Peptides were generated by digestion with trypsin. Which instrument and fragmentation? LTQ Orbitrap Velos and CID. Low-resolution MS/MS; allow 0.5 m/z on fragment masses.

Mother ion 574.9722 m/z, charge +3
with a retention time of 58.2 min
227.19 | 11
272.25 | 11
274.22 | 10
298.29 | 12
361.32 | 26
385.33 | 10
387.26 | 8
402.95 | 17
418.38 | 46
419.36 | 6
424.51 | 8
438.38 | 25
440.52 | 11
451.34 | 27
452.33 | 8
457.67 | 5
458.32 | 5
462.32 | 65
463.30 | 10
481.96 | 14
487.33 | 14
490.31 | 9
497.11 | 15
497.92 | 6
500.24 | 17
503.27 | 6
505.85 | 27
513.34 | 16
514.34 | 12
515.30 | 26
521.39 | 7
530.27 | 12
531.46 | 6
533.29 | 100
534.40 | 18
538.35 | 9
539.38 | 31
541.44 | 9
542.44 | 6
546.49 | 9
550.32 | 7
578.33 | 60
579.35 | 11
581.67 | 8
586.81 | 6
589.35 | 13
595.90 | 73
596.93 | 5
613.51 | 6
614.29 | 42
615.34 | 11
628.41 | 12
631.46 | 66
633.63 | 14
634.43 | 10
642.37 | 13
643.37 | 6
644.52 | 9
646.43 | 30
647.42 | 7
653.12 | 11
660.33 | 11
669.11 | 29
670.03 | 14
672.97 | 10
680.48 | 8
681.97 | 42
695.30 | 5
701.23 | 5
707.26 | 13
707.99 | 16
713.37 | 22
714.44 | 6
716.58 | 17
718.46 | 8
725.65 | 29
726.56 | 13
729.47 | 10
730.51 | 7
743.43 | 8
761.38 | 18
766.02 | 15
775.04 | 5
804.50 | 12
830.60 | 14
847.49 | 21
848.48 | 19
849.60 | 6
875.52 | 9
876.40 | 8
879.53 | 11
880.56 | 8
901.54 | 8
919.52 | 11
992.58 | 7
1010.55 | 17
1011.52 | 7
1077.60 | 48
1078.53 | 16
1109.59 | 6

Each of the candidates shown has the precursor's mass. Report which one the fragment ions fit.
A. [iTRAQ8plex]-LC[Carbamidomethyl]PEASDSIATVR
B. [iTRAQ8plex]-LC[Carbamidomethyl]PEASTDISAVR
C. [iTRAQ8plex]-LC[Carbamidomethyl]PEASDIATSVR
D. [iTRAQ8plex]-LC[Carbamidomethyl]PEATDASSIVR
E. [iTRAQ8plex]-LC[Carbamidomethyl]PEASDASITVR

Result: C, [iTRAQ8plex]-LC[Carbamidomethyl]PEASDIATSVR. b and y ions matched to peaks: 12 for A, 11 for B, 15 for C, 10 for D and 12 for E.

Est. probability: 99%
Fragment assignments:
| m/z | ion |
|---|---|
| 274.22 | y2 |
| 361.32 | y3 |
| 462.32 | y4 |
| 533.29 | y5 |
| 646.43 | y6 |
| 761.38 | y7 |
| 919.52 | y9 |
| 418.38 | b1 |
| 578.33 | b2 |
| 804.50 | b4 |
| 875.52 | b5 |
| 481.96 | b6++ |
| 1077.60 | b7 |
| 539.38 | b7++ |
| 595.90 | b8++ |
| 631.46 | b9++ |
| 681.97 | b10++ |
| 725.65 | b11++ |
| 775.04 | b12++ |
| 515.30 | y5-H2O |
| 743.43 | y7-H2O |
| 901.54 | y9-H2O |
| 586.81 | b8-H2O++ |
| 716.58 | b11-H2O++ |
| 550.32 | a2 |
| 847.49 | a5 |
| 419.36 | b1 isotope |
| 463.30 | y4 isotope |
| 534.40 | y5 isotope |
| 579.35 | b2 isotope |
| 1078.53 | b7 isotope |